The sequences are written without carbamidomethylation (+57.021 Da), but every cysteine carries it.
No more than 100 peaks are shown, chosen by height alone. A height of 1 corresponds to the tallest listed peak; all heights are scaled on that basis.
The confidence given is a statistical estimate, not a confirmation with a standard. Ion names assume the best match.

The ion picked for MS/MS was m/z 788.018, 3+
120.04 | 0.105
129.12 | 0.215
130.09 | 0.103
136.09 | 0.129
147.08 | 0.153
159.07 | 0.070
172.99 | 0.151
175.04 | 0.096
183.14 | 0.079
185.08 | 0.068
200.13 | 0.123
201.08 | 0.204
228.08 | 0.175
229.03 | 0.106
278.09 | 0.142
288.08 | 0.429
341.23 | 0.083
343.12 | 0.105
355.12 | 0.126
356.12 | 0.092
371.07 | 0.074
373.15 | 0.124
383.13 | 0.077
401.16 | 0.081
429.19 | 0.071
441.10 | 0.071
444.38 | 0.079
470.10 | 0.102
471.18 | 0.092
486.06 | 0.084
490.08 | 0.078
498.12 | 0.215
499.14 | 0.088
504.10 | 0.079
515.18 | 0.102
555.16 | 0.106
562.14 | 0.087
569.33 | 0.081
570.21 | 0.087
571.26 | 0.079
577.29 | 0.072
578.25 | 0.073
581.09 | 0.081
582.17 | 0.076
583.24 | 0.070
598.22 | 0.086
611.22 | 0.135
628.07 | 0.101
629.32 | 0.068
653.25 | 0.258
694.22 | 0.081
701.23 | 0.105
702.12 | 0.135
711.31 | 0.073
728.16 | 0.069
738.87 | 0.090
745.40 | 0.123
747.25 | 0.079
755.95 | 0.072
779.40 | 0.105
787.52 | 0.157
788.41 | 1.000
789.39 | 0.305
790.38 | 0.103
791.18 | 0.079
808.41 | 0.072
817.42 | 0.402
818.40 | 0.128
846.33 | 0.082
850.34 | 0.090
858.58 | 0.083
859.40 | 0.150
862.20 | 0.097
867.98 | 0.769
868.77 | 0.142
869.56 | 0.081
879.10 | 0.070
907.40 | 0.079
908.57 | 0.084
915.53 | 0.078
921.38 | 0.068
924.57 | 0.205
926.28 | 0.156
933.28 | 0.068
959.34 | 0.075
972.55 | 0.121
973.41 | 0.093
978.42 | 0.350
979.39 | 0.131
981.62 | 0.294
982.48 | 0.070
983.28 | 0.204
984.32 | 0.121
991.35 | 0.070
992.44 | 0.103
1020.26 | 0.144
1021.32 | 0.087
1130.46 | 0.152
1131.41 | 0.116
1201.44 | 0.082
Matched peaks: imm. F 120.04, imm. Y 136.09, y1+ 147.08, b2+ 172.99, y2+ 278.09, b3+ 288.08, b4-H2O+ 383.13, b4+ 401.16, y3+ 441.10, y4+ 498.12, y4+ isotope 499.14, b5+ 515.18, y5+ 555.16, b12++ 581.09, y6+ or y13++ 702.12, b7-H2O+ 711.31, y14++ 745.40, y16++ 817.42, y17++ 867.98, y8+ 926.28, y19++ 981.62, y9+ 983.28, y9+ isotope 984.32, y10+ 1130.46, y10+ isotope 1131.41, y11+ 1201.44
Rank 1: GDDINLTGSSNSAFGHSFGGYMK
Conf.: 0.99
Bond coverage: 16 of 22
From protein: Cleavage and polyadenylation specificity factor subunit 1 (Cpsf160, Q9V726)
Location: 717-739
Measured neutral mass: 2361.032 Da

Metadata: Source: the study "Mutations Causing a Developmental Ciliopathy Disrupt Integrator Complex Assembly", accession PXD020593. Species in the dataset: Drosophila melanogaster and Homo sapiens. Protease used: trypsin. The mass spectrometer used for acquisition was Orbitrap Fusion. Fragment m/z values are accurate only to about 0.5.